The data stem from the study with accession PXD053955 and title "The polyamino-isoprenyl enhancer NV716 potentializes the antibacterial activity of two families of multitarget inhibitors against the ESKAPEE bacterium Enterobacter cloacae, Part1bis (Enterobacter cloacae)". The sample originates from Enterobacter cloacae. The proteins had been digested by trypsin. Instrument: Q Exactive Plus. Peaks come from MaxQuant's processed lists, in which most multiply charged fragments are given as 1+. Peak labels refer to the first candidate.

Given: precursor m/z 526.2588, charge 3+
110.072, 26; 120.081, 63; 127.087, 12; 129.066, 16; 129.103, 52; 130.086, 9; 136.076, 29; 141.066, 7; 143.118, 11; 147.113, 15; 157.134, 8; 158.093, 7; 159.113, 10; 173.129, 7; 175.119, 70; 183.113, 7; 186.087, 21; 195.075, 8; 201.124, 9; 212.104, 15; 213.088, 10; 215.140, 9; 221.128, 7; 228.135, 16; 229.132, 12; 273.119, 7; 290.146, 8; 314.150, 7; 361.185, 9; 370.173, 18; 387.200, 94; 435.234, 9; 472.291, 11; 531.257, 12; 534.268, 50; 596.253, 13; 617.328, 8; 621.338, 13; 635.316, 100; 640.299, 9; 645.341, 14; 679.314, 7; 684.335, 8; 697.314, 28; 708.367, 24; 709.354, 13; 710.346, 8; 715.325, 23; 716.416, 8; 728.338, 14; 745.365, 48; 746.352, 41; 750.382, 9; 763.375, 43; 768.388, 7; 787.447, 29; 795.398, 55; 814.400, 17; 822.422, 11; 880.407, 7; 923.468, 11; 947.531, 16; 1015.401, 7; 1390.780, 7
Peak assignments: immonium F = 120.08 | y1-NH3 = 158.09 | y1 = 175.12 | internal PD = 213.09 | internal VQ = 228.14 | y2-NH3 = 273.12 | y2 = 290.15 | y3-NH3 = 370.17 | y3 = 387.20 | y4 = 534.27 | y5 = 635.32 | b6-H2O = 640.30 | b7-H2O = 697.31 | b7 = 715.33 | y6-H2O = 745.37 | y6-NH3 = 746.35 | y6 = 763.38 | b8 = 814.40
Interpretation: EGKLDDGVQTFPDR (secure, 99%)
Mass error: +1.1 ppm
Matched intensity: 51%
Measured neutral mass: 1575.755 Da
Order not shown by the fragments: E1-G7